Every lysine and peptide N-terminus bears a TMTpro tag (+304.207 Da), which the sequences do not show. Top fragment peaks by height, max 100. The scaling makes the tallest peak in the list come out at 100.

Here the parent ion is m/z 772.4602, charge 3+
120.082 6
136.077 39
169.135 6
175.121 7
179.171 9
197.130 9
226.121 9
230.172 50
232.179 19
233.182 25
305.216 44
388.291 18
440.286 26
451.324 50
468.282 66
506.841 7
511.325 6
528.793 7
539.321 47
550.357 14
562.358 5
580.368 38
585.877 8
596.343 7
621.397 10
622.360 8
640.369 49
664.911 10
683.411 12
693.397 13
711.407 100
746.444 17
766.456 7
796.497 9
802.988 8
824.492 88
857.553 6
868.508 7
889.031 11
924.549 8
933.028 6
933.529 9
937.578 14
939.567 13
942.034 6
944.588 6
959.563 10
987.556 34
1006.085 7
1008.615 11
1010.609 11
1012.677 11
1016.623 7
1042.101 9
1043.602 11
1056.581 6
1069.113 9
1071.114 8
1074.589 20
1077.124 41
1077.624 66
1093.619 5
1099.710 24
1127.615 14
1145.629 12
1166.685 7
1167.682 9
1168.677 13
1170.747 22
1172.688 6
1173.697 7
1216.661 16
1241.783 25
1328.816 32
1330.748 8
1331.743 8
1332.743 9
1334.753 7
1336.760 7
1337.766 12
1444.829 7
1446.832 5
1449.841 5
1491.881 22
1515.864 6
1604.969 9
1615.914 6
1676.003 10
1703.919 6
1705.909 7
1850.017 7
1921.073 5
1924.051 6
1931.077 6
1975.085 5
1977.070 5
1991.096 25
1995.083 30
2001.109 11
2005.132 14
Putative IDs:
- YATALYSAASKEK, 99%
Modifications: only the fixed ones
Chemical formula: C87[13C]21H174N18[15N]6O30
Monoisotopic mass: 2314.3354 Da
Matched intensity: 60%
Cleavages seen: 12 of 12
Taxon: Mus musculus
Observed mass: 2314.359 Da
Annotated peaks:
y1: 451.324
y2: 580.368
y3: 1012.677
y3^2+: 506.841
y4: 1099.710
y4^2+: 550.357
y5: 1170.747
y5^2+: 585.877
y6: 1241.783
y6^2+: 621.397
y7: 1328.816
y7^2+: 664.911
y8: 1491.881
y8^2+: 746.444
y9: 1604.969
y9^2+: 802.988
y10: 1676.003
y11^2+: 889.031
y12^2+: 924.549
b1: 468.282
b2: 539.321
b3: 640.369
b4: 711.407
b5: 824.492
b6: 987.556
b7: 1074.589
b8: 1145.629
b9: 1216.661
b11^2+: 868.508
b12^2+: 933.028
y2-H2O: 562.358
b3-H2O: 622.360
b4-H2O: 693.397
b7-H2O: 1056.581
b8-H2O: 1127.615
a1: 440.286
a2: 511.325
a4: 683.411
a5: 796.497
a6: 959.563
precursor-H2O^3+: 766.456
Y immonium: 136.077
whole tag: 305.216
b12^2+ iso1: 933.529

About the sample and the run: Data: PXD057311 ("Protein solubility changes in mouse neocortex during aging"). Sampled organism(s): Mus musculus. The study examines how protein solubility changes in mouse neocortex during aging, profiling the insoluble proteome (insolubilome) as a readout of proteostasis. Neocortex tissue fractions from mice of different ages were labelled with 18-plex TMT, pooled and fractionated, so every run contains all conditions. Sample details: run type: fraction series; material: neocortex; fraction: basic pH fraction 30. Protein digestion was performed with trypsin. Fragment spectra were generated by HCD and measured on Orbitrap Exploris 480.